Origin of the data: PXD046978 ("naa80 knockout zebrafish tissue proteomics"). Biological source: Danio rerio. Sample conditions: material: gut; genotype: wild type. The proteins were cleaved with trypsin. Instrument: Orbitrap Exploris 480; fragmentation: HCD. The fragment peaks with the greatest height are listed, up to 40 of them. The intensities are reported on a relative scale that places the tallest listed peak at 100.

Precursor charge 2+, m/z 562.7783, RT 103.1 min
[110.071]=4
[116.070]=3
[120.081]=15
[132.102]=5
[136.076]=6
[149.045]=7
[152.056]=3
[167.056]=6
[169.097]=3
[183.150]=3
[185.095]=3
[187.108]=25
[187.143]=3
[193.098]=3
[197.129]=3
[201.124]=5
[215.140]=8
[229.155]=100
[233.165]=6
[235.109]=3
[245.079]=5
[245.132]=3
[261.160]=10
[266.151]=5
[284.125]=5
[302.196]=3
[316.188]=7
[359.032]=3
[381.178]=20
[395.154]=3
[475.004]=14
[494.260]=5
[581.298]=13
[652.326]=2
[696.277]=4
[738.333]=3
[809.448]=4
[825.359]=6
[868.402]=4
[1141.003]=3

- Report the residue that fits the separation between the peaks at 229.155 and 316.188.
  Difference 87.033, in line with serine (S) (residue mass 87.032).

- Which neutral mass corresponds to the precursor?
  That works out to 1123.542 Da: (m/z − 1.00728) × 2.

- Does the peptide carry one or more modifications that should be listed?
  No, there is none to report.

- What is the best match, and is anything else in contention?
  EDAPPADLSPI
Confidence: firm, 99%

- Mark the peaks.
  132.102 y1, 229.155 y2, 245.079 b2, 266.151 internal APP, 284.125 internal DAP, 316.188 y3, 381.178 internal DAPP, 395.154 b4-18, 494.260 internal PPADL, 581.298 internal PPADLS, 696.277 b7, 809.448 y8

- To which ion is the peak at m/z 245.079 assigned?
  At m/z 245.079: b2, corresponding to the first 2 residues (ED), charge 1+.

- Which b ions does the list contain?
  b2 and b7.

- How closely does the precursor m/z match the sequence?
  theoretical_mz=562.7771; error=+2.1 ppm.